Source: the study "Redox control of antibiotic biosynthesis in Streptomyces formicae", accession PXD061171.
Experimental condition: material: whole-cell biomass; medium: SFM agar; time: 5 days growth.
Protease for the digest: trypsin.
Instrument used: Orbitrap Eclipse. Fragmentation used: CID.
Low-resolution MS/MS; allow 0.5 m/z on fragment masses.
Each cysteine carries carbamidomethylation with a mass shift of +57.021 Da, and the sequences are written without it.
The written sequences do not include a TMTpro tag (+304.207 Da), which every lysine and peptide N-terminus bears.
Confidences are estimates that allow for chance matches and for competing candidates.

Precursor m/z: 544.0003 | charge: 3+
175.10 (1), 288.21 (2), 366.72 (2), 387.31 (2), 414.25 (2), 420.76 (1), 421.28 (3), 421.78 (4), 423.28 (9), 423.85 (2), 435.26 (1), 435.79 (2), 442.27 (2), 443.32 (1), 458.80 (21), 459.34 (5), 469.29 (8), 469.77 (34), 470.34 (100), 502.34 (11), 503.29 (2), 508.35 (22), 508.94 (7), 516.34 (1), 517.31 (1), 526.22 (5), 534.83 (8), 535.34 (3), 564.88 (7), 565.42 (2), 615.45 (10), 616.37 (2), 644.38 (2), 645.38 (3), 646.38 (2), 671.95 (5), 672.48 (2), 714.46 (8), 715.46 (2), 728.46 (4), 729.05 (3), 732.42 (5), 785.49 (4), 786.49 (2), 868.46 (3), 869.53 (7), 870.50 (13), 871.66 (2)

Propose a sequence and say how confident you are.
AAEVGLAVLDVLR, firm

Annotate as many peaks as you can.
* 502.34 = y4+
* 615.45 = y5+
* 714.46 = y6+
* 785.49 = y7+
* 732.42 = b5+
* 423.28 = b6++
* 458.80 = b7++
* 508.35 = b8++
* 564.88 = b9++
* 671.95 = b11++
* 728.46 = b12++
* 469.29 = y9-H2O++
* 503.29 = y4+ isotope
* 616.37 = y5+ isotope
* 715.46 = y6+ isotope
* 786.49 = y7+ isotope

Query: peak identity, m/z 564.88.
Peak m/z 564.88 -> b9++: the first 9 residues (AAEVGLAVL), charge 2+.